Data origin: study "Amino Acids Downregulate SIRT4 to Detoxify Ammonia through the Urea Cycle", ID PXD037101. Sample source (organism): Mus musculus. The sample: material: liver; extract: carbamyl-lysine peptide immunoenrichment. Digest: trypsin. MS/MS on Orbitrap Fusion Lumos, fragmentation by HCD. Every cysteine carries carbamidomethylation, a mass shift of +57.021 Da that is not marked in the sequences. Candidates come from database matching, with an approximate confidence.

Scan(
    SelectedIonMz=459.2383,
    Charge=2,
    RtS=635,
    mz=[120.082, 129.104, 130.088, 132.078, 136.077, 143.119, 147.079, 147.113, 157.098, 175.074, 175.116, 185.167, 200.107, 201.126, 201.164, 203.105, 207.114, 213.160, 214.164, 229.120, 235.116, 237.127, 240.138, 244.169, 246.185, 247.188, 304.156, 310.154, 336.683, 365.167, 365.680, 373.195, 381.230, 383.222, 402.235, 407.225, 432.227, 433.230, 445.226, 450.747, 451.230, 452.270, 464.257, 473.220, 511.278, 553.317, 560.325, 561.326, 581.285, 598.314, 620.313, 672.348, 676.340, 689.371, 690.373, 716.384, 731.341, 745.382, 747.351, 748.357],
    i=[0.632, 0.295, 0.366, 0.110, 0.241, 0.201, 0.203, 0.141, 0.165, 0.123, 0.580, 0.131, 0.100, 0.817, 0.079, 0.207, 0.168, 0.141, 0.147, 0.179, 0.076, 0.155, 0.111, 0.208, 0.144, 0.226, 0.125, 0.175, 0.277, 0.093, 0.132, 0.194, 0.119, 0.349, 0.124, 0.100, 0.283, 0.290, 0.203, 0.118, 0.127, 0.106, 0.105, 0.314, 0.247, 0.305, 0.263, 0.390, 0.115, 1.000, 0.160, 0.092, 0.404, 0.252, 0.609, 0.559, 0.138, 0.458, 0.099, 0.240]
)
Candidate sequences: {"DLEKQER": "more likely than not, 80%", "DLEGLSQR": "less likely, 10%"}
More than one peptide fits the precursor and some of the fragments.
Labelled peaks under the best match: 175.116 [y1] | 304.156 [y2] | 432.227 [y3] | 560.325 [y4] | 689.371 [y5] | 229.120 [b2] | 672.348 [y5-NH3] | 235.116 [b4-NH3++] | 201.126 [a2]
Likely also present: SSFSQHAR [z=2] - 175.074 [b2] | 383.222 [y3] | 511.278 [y4] | 598.314 [y5] | 745.382 [y6]